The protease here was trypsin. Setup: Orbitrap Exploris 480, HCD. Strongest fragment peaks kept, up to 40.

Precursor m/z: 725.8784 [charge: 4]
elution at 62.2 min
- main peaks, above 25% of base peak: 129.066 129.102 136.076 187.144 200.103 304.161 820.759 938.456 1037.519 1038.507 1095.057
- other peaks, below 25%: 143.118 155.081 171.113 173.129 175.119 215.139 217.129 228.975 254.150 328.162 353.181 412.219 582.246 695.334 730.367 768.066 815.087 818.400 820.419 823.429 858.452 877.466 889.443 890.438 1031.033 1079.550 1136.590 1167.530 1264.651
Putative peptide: GAAQLGTLGAGNHFLEVQVVDKIYDER, near certain
Formula: C128H202N36O41; Calculated monoisotopic mass: 2899.4828 Da; Intensity explained: 72%; Bonds covered: 16 of 26; Neutral mass: 2899.484 Da
Fragment annotation: 175.119 -> y1, 304.161 -> y2, 582.246 -> y4, 695.334 -> y5, 823.429 -> y6, 412.219 -> y6 2+, 938.456 -> y7, 1037.519 -> y8, 1136.590 -> y9, 1264.651 -> y10, 1031.033 -> y17 2+, 1095.057 -> y19 2+, 730.367 -> y19 3+, 768.066 -> y20 3+, 820.759 -> y22 3+, 858.452 -> y23 3+, 129.066 -> b2, 200.103 -> b3, 328.162 -> b4, 143.118 -> LG-CO internal, 171.113 -> LG internal, 187.144 -> TL-CO internal, 215.139 -> TL internal, 136.076 -> Y immonium